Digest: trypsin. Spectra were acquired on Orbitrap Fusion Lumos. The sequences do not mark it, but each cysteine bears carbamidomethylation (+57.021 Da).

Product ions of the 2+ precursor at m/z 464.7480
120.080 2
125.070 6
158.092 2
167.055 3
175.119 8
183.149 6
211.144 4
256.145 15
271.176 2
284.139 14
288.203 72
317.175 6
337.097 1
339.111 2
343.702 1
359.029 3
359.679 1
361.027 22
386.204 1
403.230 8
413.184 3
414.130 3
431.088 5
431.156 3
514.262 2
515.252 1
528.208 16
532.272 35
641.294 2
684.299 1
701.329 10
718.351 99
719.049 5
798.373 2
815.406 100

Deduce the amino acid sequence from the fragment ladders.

For precursor m/z 464.7480 and charge 2+: neutral mass 927.481 Da.

y series | from C-terminus | start H2O + H+ (19.018):
y1 175.119: +156.101 = R
y2 288.203: +113.084 = L/I
y3 403.230: +115.027 = D
y4 532.272: +129.042 = E
y5 718.351: +186.079 = W
y6 815.406: +97.055 = P
MH+ exceeds the last y ion by 113.08, corresponding to L/I

b ions: N-terminus first, starting mass one proton (1.007):
b2 211.144: +210.137 = maybe L/I + P; order not shown
b? 641.294: +430.150 = a gap that this step does not resolve
Step from the last b ion to MH+ less water: 269.18 = maybe L/I + R; order not shown

IPWEDLR matches; calculated mass 927.481 Da. The mass differences alone cannot distinguish L from I.

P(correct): 0.99
Ion assignments: {"y6": 815.406, "y5": 718.351, "y2": 288.203, "y4": 532.272, "internal PWED": 528.208, "internal PW-28": 256.145, "internal PW": 284.139, "y5-17": 701.329, "y1": 175.119, "y3": 403.230, "a2": 183.149, "b2": 211.144, "internal WED": 431.156, "internal PWE": 413.184, "y2-17": 271.176, "y1-17": 158.092, "y6-17": 798.373, "y4-18": 514.262, "b5": 641.294, "y3-17": 386.204, "y5(2+)": 359.679}